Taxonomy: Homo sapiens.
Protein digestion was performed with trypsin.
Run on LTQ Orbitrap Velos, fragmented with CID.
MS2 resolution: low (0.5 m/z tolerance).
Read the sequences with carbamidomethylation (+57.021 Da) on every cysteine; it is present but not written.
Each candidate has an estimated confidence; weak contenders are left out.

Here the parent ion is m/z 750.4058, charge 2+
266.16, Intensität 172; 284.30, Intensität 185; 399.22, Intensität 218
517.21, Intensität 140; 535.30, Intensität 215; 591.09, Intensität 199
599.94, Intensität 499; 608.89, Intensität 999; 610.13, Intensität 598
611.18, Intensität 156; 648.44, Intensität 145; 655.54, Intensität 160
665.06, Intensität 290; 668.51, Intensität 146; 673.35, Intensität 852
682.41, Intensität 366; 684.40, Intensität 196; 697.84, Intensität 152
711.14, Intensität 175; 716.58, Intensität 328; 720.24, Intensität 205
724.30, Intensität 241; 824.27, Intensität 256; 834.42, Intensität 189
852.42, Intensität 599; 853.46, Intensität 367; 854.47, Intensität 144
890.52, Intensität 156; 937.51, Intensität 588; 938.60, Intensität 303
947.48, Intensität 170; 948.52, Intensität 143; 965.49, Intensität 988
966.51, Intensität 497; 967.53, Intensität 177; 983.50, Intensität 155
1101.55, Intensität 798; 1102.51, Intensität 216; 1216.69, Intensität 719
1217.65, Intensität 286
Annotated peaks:
- 284.30: y2
- 399.22: y3
- 535.30: y4
- 648.44: y5
- 890.52: y7
- 724.30: b7
- 852.42: b8
- 965.49: b9
- 1101.55: b10
- 1216.69: b11
- 608.89: b11²⁺
- 673.35: b12²⁺
- 266.16: y2-H2O
- 517.21: y4-H2O
- 834.42: b8-H2O
- 947.48: b9-H2O
- 853.46: b8 iso1
- 966.51: b9 iso1
- 1102.51: b10 iso1
- 1217.65: b11 iso1
Candidate: R(+10)GSIGENQIK(+8)DEK(+8) (0.99)
Mods: a heavy SILAC label on R1, a heavy SILAC label on K10 and a heavy SILAC label on K13; Error: +1.4 ppm; Intensity explained: 61%; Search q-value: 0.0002; Organism: Homo sapiens